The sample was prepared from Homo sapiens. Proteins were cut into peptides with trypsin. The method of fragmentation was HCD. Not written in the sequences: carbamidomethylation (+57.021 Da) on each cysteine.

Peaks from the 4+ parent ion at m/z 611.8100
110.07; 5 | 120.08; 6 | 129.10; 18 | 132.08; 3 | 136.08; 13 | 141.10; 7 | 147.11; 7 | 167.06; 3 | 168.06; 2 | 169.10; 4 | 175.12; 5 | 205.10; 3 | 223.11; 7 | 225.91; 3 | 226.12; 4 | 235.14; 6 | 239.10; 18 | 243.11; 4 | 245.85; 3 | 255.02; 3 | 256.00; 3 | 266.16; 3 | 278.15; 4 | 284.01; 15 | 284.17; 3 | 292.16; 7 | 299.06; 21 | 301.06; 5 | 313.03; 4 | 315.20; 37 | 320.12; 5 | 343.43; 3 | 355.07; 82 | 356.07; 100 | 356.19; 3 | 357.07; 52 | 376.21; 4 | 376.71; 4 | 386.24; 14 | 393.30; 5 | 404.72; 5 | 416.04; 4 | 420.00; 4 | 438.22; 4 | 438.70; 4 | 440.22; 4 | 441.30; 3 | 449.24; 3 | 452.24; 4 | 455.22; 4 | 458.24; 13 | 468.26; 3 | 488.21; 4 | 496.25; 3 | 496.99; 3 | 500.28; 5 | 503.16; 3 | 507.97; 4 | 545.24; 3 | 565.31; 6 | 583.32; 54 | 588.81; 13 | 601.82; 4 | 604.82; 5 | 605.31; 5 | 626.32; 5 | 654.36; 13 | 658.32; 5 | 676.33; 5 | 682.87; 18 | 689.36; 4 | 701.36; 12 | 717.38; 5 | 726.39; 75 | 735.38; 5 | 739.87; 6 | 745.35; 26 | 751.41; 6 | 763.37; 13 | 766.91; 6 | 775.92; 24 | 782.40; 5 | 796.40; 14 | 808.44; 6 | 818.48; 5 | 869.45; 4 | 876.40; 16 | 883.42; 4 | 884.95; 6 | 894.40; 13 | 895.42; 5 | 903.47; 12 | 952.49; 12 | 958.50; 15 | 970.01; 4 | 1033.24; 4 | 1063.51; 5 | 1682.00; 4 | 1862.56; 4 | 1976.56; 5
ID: APSYSGLSMVSGVKQGSGPAPTTHK 90%
PTMs: none
Chemical formula: C105H170N30O35S
Calculated mass: 2443.2166 Da
Intensity explained: 40%
From protein: Spastin (SPAST, Q9UBP0)
Taxon: Homo sapiens
Precursor neutral mass: 2443.211 Da
Order not fixed by the main ion series: A1-P2, S3-S5, G6-L7, G12-V13, K14-Q15, G16-S17, P21-T23
Labelled peaks: 110.07 = Imm-H; 129.10 = y1-H2O; 136.08 = Imm-Y; 141.10 = a2; 147.11 = y1; 169.10 = b2; 226.12 = GPA internal; 266.16 = y2-H2O; 284.17 = y2; 292.16 = y5^2; 376.21 = y7^2; 404.72 = y8^2; 468.26 = y4-H2O; 488.21 = b5-H2O; 545.24 = b6-H2O; 565.31 = y5-H2O; 583.32 = y5; 604.82 = y12^2; 605.31 = PAPTTH internal; 654.36 = y6; 658.32 = b7-H2O; 676.33 = b7; 682.87 = y14^2; 717.38 = y15-H2O^2; 726.39 = y15^2; 745.35 = b8-H2O; 751.41 = y7; 763.37 = b8; 766.91 = y16-H2O^2; 775.92 = y16^2; 808.44 = y8; 876.40 = b9-H2O; 884.95 = y18^2; 894.40 = b9; 952.49 = y10; 970.01 = y20^2; 1063.51 = y11-NH3